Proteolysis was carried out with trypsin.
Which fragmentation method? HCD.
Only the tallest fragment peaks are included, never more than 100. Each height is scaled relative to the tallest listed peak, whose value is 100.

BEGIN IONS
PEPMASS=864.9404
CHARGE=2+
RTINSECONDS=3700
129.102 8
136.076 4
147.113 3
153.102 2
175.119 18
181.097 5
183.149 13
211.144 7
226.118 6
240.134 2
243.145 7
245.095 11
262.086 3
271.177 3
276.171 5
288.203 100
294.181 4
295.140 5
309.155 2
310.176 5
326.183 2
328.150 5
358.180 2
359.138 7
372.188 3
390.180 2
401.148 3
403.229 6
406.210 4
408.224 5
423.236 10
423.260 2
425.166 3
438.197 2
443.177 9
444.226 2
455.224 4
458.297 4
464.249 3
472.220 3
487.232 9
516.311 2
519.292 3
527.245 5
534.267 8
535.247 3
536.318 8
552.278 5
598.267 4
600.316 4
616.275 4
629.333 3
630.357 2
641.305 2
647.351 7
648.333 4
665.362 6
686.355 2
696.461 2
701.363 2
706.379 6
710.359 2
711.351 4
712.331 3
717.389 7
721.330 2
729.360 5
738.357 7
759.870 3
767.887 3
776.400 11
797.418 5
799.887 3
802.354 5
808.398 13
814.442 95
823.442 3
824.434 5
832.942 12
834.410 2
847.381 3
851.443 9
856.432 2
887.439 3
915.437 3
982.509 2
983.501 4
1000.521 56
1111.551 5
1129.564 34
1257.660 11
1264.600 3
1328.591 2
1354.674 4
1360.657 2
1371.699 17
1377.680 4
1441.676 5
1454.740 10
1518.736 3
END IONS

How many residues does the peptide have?
The peptide is 14 residues long.

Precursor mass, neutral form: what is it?
Take the m/z, subtract 1.00728, multiply what remains by 2, and you get 1727.866 Da.

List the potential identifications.
LPM[Oxidation]NKEWPSNLDLR
Match confidence: near certain, 99%
Lower-ranked matches: -

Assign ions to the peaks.
175.119,y1
183.149,a2
211.144,b2
243.145,int. NK
245.095,int. PM[Oxidation]
262.086,int. M[Oxidation]N
271.177,y2-NH3
288.203,y2
294.181,b3-CH4SO
358.180,b3
359.138,int. PM[Oxidation]N
372.188,int. NKE
390.180,int. M[Oxidation]NK
403.229,y3
408.224,b4-CH4SO
444.226,a4
472.220,b4
487.232,int. PM[Oxidation]NK
516.311,y4
527.245,int. PSNLD
536.318,b5-CH4SO
600.316,b5
616.275,int. PM[Oxidation]NKE
629.333,y10++
630.357,y5
665.362,b6-CH4SO
686.355,y11++
701.363,a6
711.351,b6-H2O
712.331,b6-NH3
717.389,y6
729.360,b6
759.870,y12++
776.400,y13-CH4SO++
797.418,y7-NH3
799.887,y13-NH3++
802.354,int. PM[Oxidation]NKEW
808.398,y13++
814.442,y7
832.942,p-CH4SO++
851.443,b7-CH4SO
856.432,p-NH3++
887.439,a7
915.437,b7
982.509,y8-H2O
983.501,y8-NH3
1000.521,y8
1111.551,y9-H2O
1129.564,y9
1257.660,y10
1354.674,y11-NH3
1371.699,y11
1377.680,b12-CH4SO
1441.676,b12
1454.740,y12-CH4SO
1518.736,y12

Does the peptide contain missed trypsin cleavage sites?
Number missed: 1, directly after K5.

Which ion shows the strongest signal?
That peak, m/z 288.203, is y2: the last 2 residues (LR), charge 1+.

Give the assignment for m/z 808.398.
m/z 808.398 is assigned as y13++, that is, the last 13 residues (PMNKEWPSNLDLR), charge 2+.

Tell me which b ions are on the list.
b2, b3, b4, b5, b6, b7 and b12.